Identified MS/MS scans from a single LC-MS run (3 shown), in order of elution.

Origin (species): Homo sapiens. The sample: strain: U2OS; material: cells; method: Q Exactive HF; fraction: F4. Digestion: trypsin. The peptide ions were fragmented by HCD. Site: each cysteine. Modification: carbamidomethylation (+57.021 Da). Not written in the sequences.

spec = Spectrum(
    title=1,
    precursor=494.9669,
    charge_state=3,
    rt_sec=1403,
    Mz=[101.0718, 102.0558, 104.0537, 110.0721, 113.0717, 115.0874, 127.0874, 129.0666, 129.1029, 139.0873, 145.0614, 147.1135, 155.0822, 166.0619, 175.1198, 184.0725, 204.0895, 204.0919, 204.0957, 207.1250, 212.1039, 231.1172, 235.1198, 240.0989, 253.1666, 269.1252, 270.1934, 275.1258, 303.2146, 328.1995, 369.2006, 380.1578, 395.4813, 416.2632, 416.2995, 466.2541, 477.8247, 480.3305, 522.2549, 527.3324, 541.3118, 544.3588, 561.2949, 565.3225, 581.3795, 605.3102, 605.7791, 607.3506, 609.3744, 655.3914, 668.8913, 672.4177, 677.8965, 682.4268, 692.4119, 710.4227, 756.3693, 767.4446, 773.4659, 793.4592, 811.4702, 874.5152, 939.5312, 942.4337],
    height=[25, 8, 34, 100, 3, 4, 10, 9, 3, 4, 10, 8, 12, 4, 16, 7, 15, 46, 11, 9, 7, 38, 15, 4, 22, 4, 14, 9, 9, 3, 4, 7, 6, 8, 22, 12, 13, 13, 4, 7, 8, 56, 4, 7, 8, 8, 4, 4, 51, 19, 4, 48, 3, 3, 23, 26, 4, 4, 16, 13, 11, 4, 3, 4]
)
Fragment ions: 101.0718 is Imm-Q; 102.0558 is Imm-E; 127.0874 is b2-NH3 2+; 129.1029 is y1-H2O; 147.1135 is y1; 175.1198 is b3-H2O 2+; 253.1666 is b2-NH3; 270.1934 is b2; 303.2146 is y2; 328.1995 is y5-NH3 2+; 416.2995 is y3; 480.3305 is b4; 527.3324 is y4-NH3; 544.3588 is y4; 581.3795 is a5; 607.3506 is y10 2+; 609.3744 is b5; 655.3914 is y5-NH3; 668.8913 is b11 2+; 672.4177 is y5; 682.4268 is a6; 692.4119 is b6-H2O; 710.4227 is b6; 773.4659 is y6; 793.4592 is b7-H2O; 811.4702 is b7; 874.5152 is y7; 939.5312 is b8
Leading candidate: IRPLETTQQIRK (confident, 99%)
Explained intensity: 50% | Cleavages seen: 9 of 11 | Taxon: Homo sapiens | Order not shown by the fragments: I1-R2, P3-L4

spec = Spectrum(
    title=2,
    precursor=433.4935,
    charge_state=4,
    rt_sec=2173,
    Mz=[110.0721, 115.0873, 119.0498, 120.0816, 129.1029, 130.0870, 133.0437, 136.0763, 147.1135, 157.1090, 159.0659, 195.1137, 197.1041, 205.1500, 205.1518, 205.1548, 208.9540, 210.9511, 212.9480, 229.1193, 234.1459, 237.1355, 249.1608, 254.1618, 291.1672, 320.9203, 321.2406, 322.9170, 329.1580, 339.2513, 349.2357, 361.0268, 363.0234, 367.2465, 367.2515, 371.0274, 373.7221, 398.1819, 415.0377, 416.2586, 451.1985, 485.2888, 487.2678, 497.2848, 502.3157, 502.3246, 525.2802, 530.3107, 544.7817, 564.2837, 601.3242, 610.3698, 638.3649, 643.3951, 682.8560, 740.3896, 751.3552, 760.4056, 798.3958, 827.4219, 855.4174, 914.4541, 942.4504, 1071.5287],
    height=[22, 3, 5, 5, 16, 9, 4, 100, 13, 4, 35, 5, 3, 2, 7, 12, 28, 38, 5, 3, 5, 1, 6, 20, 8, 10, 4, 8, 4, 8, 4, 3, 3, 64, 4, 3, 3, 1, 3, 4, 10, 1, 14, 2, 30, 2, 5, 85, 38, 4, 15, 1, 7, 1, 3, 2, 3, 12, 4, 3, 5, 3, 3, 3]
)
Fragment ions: 129.1029 is y1-H2O; 130.0870 is y1-NH3; 133.0437 is Imm-C(cam); 136.0763 is Imm-Y; 147.1135 is y1; 229.1193 is internal-ID; 234.1459 is y2; 237.1355 is b2-NH3; 254.1618 is b2; 291.1672 is y3; 329.1580 is internal-DGR; 339.2513 is a3; 349.2357 is b3-H2O; 367.2465 is b3; 451.1985 is y4; 487.2678 is y9 2+; 502.3157 is a4; 530.3107 is b4; 544.7817 is y10 2+; 564.2837 is y5; 601.3242 is y11 2+; 643.3951 is b5; 682.8560 is y12 2+; 760.4056 is y7; 1071.5287 is y10-NH3
Leading candidate: RPIYIDGRPVLCGSK (confident, 99%)
Explained intensity: 64% | Cleavages seen: 11 of 14 | Taxon: Homo sapiens | Order not shown by the fragments: R1-P2, G7-R8, P9-V10

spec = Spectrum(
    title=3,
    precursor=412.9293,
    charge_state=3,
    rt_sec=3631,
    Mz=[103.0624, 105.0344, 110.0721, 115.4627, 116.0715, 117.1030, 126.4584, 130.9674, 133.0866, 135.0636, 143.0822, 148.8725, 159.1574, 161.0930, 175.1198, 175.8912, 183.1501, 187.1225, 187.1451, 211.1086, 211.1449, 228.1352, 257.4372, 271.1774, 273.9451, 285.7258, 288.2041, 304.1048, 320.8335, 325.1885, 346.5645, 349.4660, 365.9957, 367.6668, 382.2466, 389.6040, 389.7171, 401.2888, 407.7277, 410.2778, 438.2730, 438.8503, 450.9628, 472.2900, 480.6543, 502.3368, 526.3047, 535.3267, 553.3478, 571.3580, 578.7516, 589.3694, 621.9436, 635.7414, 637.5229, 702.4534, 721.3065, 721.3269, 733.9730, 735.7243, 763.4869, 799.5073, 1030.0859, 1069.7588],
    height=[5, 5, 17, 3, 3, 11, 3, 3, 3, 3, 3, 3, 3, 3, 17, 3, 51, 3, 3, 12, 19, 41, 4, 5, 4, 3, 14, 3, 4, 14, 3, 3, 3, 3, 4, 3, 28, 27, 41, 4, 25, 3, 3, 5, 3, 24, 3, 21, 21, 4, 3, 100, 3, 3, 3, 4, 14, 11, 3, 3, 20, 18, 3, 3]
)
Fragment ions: 175.1198 is y1; 183.1501 is internal-PL-CO; 211.1086 is b2-NH3; 211.1449 is internal-PL; 228.1352 is b2; 271.1774 is y2-NH3; 288.2041 is y2; 325.1885 is b3; 401.2888 is y3; 410.2778 is a4; 438.2730 is b4; 502.3368 is y4; 535.3267 is b5; 571.3580 is y5-H2O; 589.3694 is y5; 702.4534 is y6; 799.5073 is y7
Leading candidate: VQPLPISTIIR (confident, 99%)
Explained intensity: 58% | Cleavages seen: 9 of 10 | Taxon: Homo sapiens | Order not shown by the fragments: V1-Q2